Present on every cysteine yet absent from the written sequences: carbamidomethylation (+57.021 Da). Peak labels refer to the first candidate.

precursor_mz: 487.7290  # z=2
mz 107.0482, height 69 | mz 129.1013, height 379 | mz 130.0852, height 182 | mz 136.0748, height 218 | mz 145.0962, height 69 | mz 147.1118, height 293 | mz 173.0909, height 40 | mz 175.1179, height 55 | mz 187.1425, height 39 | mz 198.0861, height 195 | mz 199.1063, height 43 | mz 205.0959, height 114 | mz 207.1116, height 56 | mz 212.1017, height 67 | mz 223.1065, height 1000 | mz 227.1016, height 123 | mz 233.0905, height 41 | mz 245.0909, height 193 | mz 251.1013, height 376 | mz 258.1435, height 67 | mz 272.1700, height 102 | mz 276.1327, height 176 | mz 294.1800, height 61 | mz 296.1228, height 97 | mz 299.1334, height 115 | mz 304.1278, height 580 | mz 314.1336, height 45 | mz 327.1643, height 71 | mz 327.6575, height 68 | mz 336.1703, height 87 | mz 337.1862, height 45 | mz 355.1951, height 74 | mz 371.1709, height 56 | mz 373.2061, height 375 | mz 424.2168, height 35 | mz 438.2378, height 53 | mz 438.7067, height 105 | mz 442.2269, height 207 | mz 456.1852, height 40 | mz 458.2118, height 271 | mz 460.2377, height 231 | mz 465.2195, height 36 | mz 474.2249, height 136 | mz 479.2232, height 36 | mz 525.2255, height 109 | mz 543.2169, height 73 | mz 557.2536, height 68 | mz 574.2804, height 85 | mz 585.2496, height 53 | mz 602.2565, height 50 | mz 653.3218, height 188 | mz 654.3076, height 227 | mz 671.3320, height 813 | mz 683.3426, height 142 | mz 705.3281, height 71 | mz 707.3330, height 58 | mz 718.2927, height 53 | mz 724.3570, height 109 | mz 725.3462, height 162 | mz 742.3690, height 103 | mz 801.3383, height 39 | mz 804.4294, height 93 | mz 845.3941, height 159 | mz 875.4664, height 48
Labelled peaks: y1 = 147.1118; y3 = 373.2061; y4 = 460.2377; y5 = 574.2804; y6 = 671.3320; y6²⁺ = 336.1703; y7 = 742.3690; b2 = 233.0905; b3 = 304.1278; b6 = 602.2565; y1-H2O = 129.1013; y1-NH3 = 130.0852; y2-H2O = 258.1435; y3-H2O = 355.1951; y4-H2O = 442.2269; y5-NH3 = 557.2536; y6-H2O = 653.3218; y6-NH3 = 654.3076; y6-H2O²⁺ = 327.1643; y6-NH3²⁺ = 327.6575; y7-H2O = 724.3570; y7-NH3 = 725.3462; a2 = 205.0959; a3 = 276.1327; internal PE-CO = 199.1063; internal PN = 212.1017; internal PE = 227.1016; internal SPE-H2O = 296.1228; internal PNS = 299.1334; internal SPE = 314.1336; internal PNSPE = 525.2255; imm(Y) = 136.0748
Proposed peptide: S(-18.01)YAPNSPEK
P(correct): 0.75
Runners-up: -

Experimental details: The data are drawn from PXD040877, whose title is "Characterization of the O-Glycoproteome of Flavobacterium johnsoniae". The sample was sourced from Flavobacterium johnsoniae UW101. Sample conditions: strain: UW101; material: soluble fraction; extract: SDS-PAGE gel bands, trypsin digest. Protein digestion was performed with trypsin. Acquired on Orbitrap Fusion Lumos.